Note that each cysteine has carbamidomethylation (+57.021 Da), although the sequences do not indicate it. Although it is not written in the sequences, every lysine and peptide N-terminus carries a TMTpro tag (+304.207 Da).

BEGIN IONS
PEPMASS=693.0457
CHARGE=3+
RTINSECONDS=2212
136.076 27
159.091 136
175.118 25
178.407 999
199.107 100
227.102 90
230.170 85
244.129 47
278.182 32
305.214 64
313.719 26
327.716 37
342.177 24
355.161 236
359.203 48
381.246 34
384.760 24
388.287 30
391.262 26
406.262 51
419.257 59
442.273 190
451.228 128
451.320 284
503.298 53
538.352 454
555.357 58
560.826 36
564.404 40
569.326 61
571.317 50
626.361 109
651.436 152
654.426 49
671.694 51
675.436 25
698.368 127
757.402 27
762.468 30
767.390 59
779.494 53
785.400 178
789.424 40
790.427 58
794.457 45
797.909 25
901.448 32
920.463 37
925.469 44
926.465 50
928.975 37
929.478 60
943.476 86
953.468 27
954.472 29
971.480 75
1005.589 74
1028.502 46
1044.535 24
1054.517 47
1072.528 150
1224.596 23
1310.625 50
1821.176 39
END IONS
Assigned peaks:
451.320 → y1
538.352 → y2
651.436 → y3
779.494 → y4
1005.589 → y6
503.298 → y6++
406.262 → b1
569.326 → b2
698.368 → b3
785.400 → b4
971.480 → b5
1072.528 → b6
762.468 → y4-NH3
381.246 → y4-H2O++
767.390 → b4-H2O
953.468 → b5-H2O
1054.517 → b6-H2O
757.402 → a4
1044.535 → a6
355.161 → int(PEQ)
136.076 → Imm-Y
159.091 → Imm-W
305.214 → whole tag
954.472 → b5-H2O iso1
Putative IDs:
#1 TYESWTPEQISK	0.90
Modifications: only the fixed ones | Calculated monoisotopic mass: 2076.1025 Da | Explained intensity: 44% | Backbone bonds with an ion: 10 of 11 | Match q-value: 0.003 | Source protein: Cytoplasmic dynein 2 heavy chain 1 (DYNC2H1, Q8NCM8) | Protein positions: 3843-3854 | Species: Homo sapiens | Neutral mass: 2076.115 Da

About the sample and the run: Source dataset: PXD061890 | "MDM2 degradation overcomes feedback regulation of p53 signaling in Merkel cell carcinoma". Source organism: Homo sapiens. Protease: trypsin. These are HCD spectra acquired on Orbitrap Fusion Lumos.